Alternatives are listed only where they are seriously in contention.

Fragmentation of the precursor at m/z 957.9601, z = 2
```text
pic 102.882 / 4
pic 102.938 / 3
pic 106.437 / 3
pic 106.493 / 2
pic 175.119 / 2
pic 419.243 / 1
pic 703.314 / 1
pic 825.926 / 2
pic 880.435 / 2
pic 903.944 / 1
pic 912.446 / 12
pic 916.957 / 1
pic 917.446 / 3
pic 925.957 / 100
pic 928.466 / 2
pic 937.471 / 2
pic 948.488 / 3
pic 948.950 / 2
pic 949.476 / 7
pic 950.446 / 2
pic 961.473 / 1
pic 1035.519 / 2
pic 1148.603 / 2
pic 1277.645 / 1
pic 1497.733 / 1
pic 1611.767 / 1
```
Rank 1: M(ox)RNGYELSPTAAANFTR (prob. 90%)
Chemical formula: C81H127N25O27S
Precursor mass error: +0.1 ppm
Matched intensity: 71%
Backbone bonds with an ion: 7 of 16
Source protein: Proteasome subunit beta type-2 (PSMB2, P49721)
Residues: 69-85
Species: Homo sapiens
Neutral mass: 1913.906 Da
Order not fixed by the main ion series: M1-R2, G4-Y5, P9-T16
Ions assigned: y1+ at 175.119, b6-CH4SO+ at 703.314, precursor-CH4SO++ at 925.957, y9+ at 948.488, precursor-H2O++ at 948.950, y10+ at 1035.519, y11+ at 1148.603, y12+ at 1277.645, y14+ at 1497.733, y15+ at 1611.767

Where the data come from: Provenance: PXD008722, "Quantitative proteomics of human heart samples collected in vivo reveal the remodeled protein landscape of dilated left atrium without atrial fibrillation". Species of origin: Homo sapiens. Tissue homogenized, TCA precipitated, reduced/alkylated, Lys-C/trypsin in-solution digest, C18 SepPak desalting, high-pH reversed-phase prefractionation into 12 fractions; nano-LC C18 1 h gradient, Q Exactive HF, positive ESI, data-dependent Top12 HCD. Experimental condition: material: right atrium biopsy; clinical group: mitral valve regurgitation; fraction: 11. The sample was digested using trypsin. Which fragmentation method? HCD.